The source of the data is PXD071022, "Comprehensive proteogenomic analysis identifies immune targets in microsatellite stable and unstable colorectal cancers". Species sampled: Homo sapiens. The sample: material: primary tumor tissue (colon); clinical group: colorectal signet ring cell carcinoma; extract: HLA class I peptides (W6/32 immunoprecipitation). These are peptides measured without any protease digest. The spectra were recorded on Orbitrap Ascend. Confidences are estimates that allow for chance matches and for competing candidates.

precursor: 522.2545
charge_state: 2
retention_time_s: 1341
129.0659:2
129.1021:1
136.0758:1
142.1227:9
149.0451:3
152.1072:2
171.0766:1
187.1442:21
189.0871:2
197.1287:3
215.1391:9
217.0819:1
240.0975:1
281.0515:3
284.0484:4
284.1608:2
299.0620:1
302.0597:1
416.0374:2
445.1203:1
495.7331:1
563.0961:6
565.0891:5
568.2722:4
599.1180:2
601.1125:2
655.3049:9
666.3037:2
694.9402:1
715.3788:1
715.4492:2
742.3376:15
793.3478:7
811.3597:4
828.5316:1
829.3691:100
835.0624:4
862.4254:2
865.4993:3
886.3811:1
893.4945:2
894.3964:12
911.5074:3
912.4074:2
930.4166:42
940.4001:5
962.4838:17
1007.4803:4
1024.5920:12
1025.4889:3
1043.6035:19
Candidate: ITSSSTREY
Confidence: secure
Other contenders: none
Formula: C43H70N12O18
Monoisotopic mass: 1042.4931 Da
Error: +1.3 ppm
Backbone bonds with an ion: 6 of 8
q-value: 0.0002
Protein: Nidogen-1 (NID1, P14543)
Neutral mass: 1042.494 Da
Assigned peaks: 136.08 Y immonium, 171.08 int(TS-H2O), 187.14 a2, 189.09 int(TS), 197.13 b2-H2O, 215.14 b2, 284.16 b3-H2O, 568.27 y4, 655.30 y5, 715.38 b7-H2O, 742.34 y6, 811.36 y7-H2O, 829.37 y7, 862.43 b8, 912.41 y8-H2O, 930.42 y8